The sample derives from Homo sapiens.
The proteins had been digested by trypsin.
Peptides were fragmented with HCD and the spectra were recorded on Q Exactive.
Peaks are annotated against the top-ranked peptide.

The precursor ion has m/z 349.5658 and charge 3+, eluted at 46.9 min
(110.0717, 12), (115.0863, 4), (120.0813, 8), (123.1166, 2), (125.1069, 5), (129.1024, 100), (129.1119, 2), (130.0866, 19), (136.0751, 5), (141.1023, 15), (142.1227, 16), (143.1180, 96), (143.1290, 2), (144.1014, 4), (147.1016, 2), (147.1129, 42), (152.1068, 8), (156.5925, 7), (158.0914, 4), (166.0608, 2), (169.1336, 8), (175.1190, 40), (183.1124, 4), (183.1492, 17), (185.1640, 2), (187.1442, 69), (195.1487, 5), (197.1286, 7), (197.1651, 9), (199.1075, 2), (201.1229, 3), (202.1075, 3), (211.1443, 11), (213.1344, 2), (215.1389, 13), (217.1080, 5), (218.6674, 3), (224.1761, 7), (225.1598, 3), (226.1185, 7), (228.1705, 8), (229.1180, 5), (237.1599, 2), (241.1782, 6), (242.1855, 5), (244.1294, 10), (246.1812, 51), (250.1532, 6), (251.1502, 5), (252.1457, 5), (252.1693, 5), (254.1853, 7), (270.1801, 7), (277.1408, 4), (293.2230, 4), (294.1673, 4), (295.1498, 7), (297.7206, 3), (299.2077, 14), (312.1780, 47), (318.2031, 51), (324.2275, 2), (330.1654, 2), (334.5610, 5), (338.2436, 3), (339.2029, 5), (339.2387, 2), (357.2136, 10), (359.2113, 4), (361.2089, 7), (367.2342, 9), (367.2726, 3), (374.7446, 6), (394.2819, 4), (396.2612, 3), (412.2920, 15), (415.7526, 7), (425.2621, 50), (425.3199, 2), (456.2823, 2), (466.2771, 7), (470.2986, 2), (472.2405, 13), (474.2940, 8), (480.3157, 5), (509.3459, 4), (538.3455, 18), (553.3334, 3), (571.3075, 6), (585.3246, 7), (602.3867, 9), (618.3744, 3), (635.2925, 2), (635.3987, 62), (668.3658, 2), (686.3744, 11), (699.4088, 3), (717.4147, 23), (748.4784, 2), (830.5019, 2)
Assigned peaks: y1 +R (175.1190); y2 +H (312.1780); y2^2+ (156.5925); y3 +I (425.2621); y3^2+ (213.1344); y4 +L (538.3455); y5 +P (635.3987); y5^2+ (318.2031); y6 +I (748.4784); y6^2+ (374.7446); b2 +[+57.0215]-LK (299.2077); b3 +I (412.2920); b4 +P (509.3459); y1-NH3 (158.0914); y2-H2O (294.1673); y2-NH3 (295.1498); y5-NH3 (618.3744); b2-H2O^2+ (141.1023); b3-H2O (394.2819); a1 (143.1180); internal-IPL (324.2275); internal-KIP (339.2387); imm. H (110.0717); imm. R (129.1119)
Putative peptide: [+57.0215]-LKIPLIHR, tentative / LK[+57.0215]IPLIHR, doubtful
The doubt is over which residue is modified.